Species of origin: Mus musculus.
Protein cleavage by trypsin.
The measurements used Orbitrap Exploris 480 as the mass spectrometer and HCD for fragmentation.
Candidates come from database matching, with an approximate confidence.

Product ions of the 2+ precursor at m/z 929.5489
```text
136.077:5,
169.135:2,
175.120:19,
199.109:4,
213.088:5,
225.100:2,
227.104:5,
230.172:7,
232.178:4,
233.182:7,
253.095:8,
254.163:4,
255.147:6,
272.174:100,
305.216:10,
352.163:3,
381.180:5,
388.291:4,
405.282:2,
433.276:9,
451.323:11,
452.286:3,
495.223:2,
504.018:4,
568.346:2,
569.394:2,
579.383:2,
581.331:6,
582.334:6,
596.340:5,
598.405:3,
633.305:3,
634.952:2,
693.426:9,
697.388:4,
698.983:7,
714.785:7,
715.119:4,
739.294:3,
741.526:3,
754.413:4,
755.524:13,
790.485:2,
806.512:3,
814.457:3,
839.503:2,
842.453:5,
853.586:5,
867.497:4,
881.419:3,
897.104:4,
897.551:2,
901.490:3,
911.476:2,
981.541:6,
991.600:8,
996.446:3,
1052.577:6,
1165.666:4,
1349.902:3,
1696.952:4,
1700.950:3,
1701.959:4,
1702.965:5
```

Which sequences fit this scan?
[TMTpro]-QYTGINAINQK[TMTpro] (prob. 99%)

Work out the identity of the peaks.
Y immonium: 136.077
whole tag: 305.216
a1: 405.282
b1: 433.276
y1: 451.323
a2: 568.346
y2: 579.383
b2: 596.340
y3: 693.426
b3: 697.388
b4: 754.413
y4: 806.512
a5: 839.503
b5: 867.497
b6: 981.541
y6: 991.600
b7: 1052.577
b8: 1165.666

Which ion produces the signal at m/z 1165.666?
m/z 1165.666 is identified as b8, representing the first 8 residues (QYTGINAI), charge 1+.